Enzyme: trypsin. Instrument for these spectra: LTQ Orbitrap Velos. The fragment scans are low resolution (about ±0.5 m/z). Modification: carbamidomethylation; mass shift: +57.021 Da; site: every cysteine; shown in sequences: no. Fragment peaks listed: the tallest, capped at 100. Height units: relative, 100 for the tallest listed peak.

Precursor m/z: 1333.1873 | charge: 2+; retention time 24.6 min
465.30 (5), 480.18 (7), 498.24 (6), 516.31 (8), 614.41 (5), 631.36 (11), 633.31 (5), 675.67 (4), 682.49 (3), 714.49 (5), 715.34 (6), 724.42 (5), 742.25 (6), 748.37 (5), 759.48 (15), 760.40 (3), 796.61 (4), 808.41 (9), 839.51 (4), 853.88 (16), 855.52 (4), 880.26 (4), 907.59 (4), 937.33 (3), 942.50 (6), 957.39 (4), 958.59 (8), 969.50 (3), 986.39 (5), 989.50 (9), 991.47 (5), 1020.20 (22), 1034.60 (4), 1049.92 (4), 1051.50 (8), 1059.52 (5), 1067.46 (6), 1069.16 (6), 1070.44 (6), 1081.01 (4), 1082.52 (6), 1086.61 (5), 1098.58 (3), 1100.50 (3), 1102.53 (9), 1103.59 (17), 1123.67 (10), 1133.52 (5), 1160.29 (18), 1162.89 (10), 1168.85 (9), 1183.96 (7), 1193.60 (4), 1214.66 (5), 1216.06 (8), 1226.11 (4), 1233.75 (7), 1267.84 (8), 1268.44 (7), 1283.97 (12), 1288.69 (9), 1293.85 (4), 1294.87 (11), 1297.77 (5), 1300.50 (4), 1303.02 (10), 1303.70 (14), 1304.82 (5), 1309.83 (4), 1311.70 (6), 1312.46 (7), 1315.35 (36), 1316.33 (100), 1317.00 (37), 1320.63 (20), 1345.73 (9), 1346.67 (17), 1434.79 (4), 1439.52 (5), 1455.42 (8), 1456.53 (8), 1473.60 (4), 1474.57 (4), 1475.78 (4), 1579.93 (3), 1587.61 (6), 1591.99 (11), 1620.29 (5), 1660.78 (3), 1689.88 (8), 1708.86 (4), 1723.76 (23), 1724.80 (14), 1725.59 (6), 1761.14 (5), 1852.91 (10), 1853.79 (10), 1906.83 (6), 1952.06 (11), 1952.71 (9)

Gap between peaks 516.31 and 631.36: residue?
A gap of 115.05 fits aspartate (D), residue mass 115.03.

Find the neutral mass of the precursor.
Computed: 2664.360 Da. Method: (m/z − 1.00728) × 2.

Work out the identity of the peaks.
516.31	y4
631.36	y5 +D
759.48	y6 +K
989.50	y8 +TE
1103.59	y9 +N
1345.73	y11 +NQ
1723.76	y14 +HLQ
1852.91	y15 +E
1952.06	y16 +V
1020.20	y17(2+) +S
1168.85	y20(2+) +LAL
1283.97	y22(2+) +TE
714.49	b7
942.50	b9 +VE
1320.63	b12 +HLQ
1434.79	b13 +N
498.24	y4-18
614.41	y5-17
1086.61	y9-17
1214.66	y10-17
1303.70	b12-17
760.40	y6 iso1
1304.82	b12-17 iso1
1724.80	y14 iso1
1853.79	y15 iso1

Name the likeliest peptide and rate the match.
VTELALSVEHLQNQNTEKDQVNR (confidence 0.99)

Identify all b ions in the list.
b7, b9, b12 and b13.

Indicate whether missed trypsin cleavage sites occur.
1 left uncut: after K18.